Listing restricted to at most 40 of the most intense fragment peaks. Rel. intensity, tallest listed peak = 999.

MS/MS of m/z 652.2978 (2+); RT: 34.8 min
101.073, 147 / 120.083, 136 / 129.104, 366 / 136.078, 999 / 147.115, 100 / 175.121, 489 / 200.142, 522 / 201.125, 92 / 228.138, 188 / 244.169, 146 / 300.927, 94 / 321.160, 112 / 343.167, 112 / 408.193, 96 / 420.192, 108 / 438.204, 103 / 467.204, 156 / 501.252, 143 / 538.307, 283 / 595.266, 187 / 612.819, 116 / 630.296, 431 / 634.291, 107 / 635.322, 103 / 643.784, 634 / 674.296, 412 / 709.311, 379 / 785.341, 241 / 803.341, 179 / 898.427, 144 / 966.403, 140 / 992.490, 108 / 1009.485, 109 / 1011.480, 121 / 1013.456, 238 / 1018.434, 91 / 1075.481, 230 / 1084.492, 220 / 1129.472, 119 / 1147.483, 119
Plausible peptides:
- REWSDEYYR (99%)
PTMs: none
Theoretical neutral mass: 1302.5629 Da
Precursor mass error: +13.9 ppm
Matched intensity: 44%
Organism: Carnobacterium maltaromaticum
Order not fixed by the main ion series: W3-D5
Interpreted peaks: immonium Y (136.08); y1+ (175.12); y2-NH3+ (321.16); y3+ (501.25); y4+ (630.30); precursor-NH3++ (643.78); b5+ (674.30); b6+ (803.34); b7+ (966.40); y7+ (1018.43); b8+ (1129.47); y8+ (1147.48)

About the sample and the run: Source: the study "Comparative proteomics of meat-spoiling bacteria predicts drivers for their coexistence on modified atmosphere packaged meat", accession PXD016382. Recorded for this sample: material: bacterial cells; medium: meat simulation medium; time: exponential growth phase. The sample was digested using trypsin. Run on Q Exactive HF-X, fragmented with HCD.